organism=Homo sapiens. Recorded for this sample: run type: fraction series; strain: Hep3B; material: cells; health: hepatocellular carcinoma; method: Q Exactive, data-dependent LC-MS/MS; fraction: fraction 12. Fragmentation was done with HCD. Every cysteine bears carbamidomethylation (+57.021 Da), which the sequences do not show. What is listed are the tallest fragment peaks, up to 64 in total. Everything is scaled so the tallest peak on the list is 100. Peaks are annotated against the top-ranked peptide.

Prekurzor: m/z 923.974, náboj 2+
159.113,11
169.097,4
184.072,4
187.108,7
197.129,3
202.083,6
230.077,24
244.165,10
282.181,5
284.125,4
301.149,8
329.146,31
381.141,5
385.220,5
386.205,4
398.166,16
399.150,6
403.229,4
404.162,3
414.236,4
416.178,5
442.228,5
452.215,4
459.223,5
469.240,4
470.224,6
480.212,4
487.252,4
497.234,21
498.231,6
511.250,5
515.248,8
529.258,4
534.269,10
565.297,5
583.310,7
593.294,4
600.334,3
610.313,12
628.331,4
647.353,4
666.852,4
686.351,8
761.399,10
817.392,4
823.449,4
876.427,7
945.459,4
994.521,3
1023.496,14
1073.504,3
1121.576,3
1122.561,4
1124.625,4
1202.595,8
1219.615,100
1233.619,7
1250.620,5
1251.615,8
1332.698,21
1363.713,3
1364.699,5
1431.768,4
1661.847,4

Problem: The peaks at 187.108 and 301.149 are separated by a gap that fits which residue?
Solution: It works out to 114.041, which fits asparagine (N) (residue mass 114.043).

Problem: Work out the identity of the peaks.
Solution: 159.113 a2+; 169.097 b2-H2O+; 187.108 b2+; 197.129 int(PV); 202.083 int(NN[Deamidated]-CO); 230.077 int(NN[Deamidated]); 284.125 b3-NH3+; 301.149 b3+; 329.146 int(VNN[Deamidated]); 385.220 y3-H2O+; 386.205 y3-NH3+; 398.166 b4-H2O+; 399.150 b4-NH3+; 403.229 y3+; 416.178 b4+; 442.228 int(NN[Deamidated]VL); 459.223 int(PVFD); 487.252 a5+; 497.234 b5-H2O+; 515.248 b5+; 534.269 y4+; 600.334 a6+; 610.313 y10++; 628.331 b6+; 647.353 y5+; 666.852 y11++; 686.351 int(PVFDNL); 761.399 y6+; 876.427 y7+; 1023.496 y8+; 1122.561 y9+; 1202.595 y10-NH3+; 1219.615 y10+; 1332.698 y11+; 1431.768 y12+

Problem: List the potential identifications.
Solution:
- SVNN[Deamidated]VLPVFDNLMQQK (95%)

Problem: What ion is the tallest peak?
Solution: The ion observed at m/z 1219.615 is y10+. It represents the last 10 residues (PVFDNLMQQK), charge 1+.

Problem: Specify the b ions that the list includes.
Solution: b2, b3, b4, b5 and b6.

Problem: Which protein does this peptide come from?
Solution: Cathepsin D (CTSD, P07339), residues 207 to 222.